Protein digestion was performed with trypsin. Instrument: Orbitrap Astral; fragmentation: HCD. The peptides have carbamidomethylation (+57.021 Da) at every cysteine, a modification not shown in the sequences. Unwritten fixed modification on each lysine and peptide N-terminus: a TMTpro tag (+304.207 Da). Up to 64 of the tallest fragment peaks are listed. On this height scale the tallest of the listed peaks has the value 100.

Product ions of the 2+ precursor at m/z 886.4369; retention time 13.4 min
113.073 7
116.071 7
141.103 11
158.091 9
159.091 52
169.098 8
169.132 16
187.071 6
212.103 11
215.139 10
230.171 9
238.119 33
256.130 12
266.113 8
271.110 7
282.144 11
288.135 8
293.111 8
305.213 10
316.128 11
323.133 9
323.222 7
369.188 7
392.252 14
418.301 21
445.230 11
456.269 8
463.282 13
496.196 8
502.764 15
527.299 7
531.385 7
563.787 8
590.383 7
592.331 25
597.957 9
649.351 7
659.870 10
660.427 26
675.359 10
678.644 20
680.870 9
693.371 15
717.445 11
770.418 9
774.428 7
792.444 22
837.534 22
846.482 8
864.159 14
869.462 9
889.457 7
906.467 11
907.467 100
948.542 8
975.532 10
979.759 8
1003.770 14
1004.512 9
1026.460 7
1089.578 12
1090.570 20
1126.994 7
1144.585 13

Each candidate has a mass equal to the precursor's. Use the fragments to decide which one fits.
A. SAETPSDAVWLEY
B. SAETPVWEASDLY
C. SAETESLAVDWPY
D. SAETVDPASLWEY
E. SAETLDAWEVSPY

Candidate D: SAETVDPASLWEY.

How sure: very strong, 99%
Marked peaks: 159.091 is immonium W; 238.119 is int PAS-H2O; 256.130 is int PAS; 293.111 is y2-H2O; 305.213 is tag ion; 392.252 is b1; 463.282 is b2; 592.331 is b3; 675.359 is b4-H2O; 693.371 is b4; 774.428 is b5-H2O; 792.444 is b5; 889.457 is b6-H2O; 907.467 is b6; 1004.512 is b7; 1144.585 is b9-H2O